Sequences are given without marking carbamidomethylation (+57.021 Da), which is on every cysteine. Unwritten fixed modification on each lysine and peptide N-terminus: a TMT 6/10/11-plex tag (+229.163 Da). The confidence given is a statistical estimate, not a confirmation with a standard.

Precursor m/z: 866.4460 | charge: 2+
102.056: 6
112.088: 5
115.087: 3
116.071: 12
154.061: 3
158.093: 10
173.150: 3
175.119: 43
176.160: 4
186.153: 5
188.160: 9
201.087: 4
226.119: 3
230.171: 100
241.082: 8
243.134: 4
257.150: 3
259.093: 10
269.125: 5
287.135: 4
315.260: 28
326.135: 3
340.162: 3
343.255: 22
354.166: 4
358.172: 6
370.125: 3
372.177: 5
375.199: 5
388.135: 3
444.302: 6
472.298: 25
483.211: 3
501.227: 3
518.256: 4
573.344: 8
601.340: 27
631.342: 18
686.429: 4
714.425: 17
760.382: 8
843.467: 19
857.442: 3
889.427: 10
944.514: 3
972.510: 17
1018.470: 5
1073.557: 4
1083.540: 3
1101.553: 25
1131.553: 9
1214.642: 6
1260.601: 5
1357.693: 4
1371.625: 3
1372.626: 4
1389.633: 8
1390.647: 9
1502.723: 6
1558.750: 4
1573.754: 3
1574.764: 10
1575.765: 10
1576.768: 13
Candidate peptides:
- IEELEEEIE[+14.0157]AER (tentative)
- IEELEEELE[+14.0157]AER (tentative)
Observed mass: 1730.877 Da
Fragment assignments, taking the likeliest candidate:
y1: 175.119
y3: 375.199
y4: 518.256
y5: 631.342
y6: 760.382
y7: 889.427
y8: 1018.470
y9: 1131.553
y10: 1260.601
y11: 1389.633
b1: 343.255
b2: 472.298
b3: 601.340
b4: 714.425
b5: 843.467
b6: 972.510
b7: 1101.553
b8: 1214.642
b9: 1357.693
y1-NH3: 158.093
y2-NH3: 287.135
y3-NH3: 358.172
y4-NH3: 501.227
y11-H2O: 1371.625
b7-H2O: 1083.540
a1: 315.260
a2: 444.302
a3: 573.344
a4: 686.429
a6: 944.514
a7: 1073.557
precursor-H2O^2: 857.442
int(AE): 201.087
int(EE-H2O): 241.082
int(EL): 243.134
int(IE[+14.0157]): 257.150
int(EE): 259.093
int(EEL-H2O): 354.166
int(EEE-H2O): 370.125
int(EEL): 372.177
int(EEE): 388.135
E immonium: 102.056
R-NH3 immonium: 112.088
intact tag: 230.171
y11-H2O+i: 1372.626
y11+i: 1390.647

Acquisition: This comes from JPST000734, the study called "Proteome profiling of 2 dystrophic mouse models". Species: Mus musculus. The sample: strain: C57BL/6 background; material: tibialis anterior muscle; health: mixed: healthy and Duchenne muscular dystrophy models; time: 80 weeks of age; multiplexed genotypes: wild type, mdx, mdx52 (3 mice each); fraction: IEF fraction 05. The digesting enzyme was trypsin. Spectra from Q Exactive, fragmentation method HCD.